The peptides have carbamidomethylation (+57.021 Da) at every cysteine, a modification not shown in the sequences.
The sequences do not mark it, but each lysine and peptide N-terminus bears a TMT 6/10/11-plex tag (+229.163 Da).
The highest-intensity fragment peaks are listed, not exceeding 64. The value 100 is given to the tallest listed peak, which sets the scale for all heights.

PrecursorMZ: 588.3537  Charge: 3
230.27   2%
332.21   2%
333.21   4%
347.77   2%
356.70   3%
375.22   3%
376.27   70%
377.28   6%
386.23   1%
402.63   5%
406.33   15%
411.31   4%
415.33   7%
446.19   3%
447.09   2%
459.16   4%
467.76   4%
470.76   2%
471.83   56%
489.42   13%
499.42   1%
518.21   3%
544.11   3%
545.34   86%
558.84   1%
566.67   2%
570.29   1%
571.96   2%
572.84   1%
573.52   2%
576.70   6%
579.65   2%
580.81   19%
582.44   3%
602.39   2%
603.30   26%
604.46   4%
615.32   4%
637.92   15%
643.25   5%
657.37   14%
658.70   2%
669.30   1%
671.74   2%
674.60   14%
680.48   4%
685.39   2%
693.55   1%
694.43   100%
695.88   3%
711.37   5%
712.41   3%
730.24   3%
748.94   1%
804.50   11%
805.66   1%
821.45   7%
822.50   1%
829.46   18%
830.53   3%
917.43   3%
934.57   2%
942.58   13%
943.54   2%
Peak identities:
694.43  b11(2+)
545.34  b8(2+)
376.27  y1
471.83  b7(2+)
603.30  y3
580.81  b9(2+)
829.46  b6
406.33  b6-H2O(2+)
637.92  b10(2+)
674.60  y10(2+) or y4
657.37  y4-NH3
942.58  b7
489.42  y2
804.50  y5-NH3
821.45  y5
415.33  b6(2+)
377.28  y1 M+1
643.25  b4
467.76  y6(2+)
411.31  y5(2+)
604.46  y3 M+1
830.53  b6 M+1
934.57  y6
943.54  b7 M+1
822.50  y5 M+1
805.66  y5-NH3 M+1
Putative peptide: GEQVSVIFANIK, 99%
Mods: only the fixed ones
Error: -0.1 ppm
Share of listed intensity explained: 85%
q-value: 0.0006
Observed mass: 1762.039 Da

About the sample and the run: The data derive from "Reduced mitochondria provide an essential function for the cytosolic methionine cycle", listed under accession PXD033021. Sample: Paratrimastix pyriformis. Recorded for this sample: material: cells; tmt channels: differential centrifugation subcellular fractions (LOPIT). Digested with trypsin. The instrument in this experiment was Orbitrap Fusion; ions were fragmented by CID. Low-resolution MS/MS; allow 0.5 m/z on fragment masses.